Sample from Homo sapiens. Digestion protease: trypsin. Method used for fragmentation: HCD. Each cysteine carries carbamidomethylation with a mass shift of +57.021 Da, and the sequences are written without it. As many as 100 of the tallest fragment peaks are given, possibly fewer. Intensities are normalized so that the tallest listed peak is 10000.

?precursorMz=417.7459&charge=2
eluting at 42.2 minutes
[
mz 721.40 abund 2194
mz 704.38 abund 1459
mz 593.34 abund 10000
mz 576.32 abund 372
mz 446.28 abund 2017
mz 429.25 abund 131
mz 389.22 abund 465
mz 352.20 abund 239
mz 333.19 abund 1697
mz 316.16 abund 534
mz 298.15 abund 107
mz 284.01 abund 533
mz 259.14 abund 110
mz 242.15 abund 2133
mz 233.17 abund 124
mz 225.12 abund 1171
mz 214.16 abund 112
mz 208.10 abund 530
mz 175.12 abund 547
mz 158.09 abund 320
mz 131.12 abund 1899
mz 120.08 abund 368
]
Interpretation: IQFLGTR
Reliability: leaning
Could also be: LQFLGTR, doubtful
Mass alone cannot separate the I and L versions.
Precursor neutral mass: 833.477 Da
Marked peaks (best match): 120.08 (F immonium), 158.09 (y1-NH3), 175.12 (y1), 214.16 (a2), 225.12 (b2-NH3), 242.15 (b2), 259.14 (y2-NH3), 316.16 (y3-NH3), 333.19 (y3), 352.20 (y6-H2O 2+), 389.22 (b3), 429.25 (y4-NH3), 446.28 (y4), 576.32 (y5-NH3), 593.34 (y5), 704.38 (y6-NH3), 721.40 (y6)